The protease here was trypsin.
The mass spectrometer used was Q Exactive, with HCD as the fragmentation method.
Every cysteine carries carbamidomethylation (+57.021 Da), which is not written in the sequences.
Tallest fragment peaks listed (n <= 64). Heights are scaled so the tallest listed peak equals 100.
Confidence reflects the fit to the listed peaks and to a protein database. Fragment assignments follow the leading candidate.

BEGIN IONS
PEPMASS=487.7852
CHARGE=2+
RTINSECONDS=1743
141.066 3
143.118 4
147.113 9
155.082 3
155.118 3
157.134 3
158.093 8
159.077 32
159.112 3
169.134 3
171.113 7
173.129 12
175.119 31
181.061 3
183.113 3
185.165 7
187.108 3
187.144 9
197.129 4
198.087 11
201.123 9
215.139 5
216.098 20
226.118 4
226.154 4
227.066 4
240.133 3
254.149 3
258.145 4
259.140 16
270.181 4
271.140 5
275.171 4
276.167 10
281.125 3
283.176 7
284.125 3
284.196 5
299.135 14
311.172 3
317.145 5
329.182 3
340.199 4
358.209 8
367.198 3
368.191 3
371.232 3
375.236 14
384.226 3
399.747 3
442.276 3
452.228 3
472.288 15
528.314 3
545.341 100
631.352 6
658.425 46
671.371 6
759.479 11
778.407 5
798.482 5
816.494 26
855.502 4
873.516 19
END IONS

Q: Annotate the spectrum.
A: 175.119 is y1+ +R | 276.167 is y2+ +T | 375.236 is y3+ +V | 545.341 is y5+ +GL | 658.425 is y6+ +L | 759.479 is y7+ +T | 816.494 is y8+ +G | 873.516 is y9+ +G | 159.077 is b2+ +TG | 216.098 is b3+ +G | 317.145 is b4+ +T | 158.093 is y1-NH3+ | 259.140 is y2-NH3+ | 358.209 is y3-NH3+ | 528.314 is y5-NH3+ | 371.232 is y7-H2O++ | 798.482 is y8-H2O+ | 399.747 is y8-H2O++ | 855.502 is y9-H2O+ | 141.066 is b2-H2O+ | 198.087 is b3-H2O+ | 299.135 is b4-H2O+ | 143.118 is int(LG-CO) | 171.113 is int(LG) | 173.129 is int(VT-CO) | 183.113 is int(VT-H2O) | 187.144 is int(TL-CO) | 197.129 is int(TL-H2O) | 201.123 is int(VT) | 215.139 is int(TL) | 270.181 is int(GLV) | 284.196 is int(LGL) | 329.182 is int(GGTL)

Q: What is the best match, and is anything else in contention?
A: TGGTLGLVTR - 99%

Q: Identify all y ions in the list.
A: y1, y2, y3, y5, y6, y7, y8 and y9.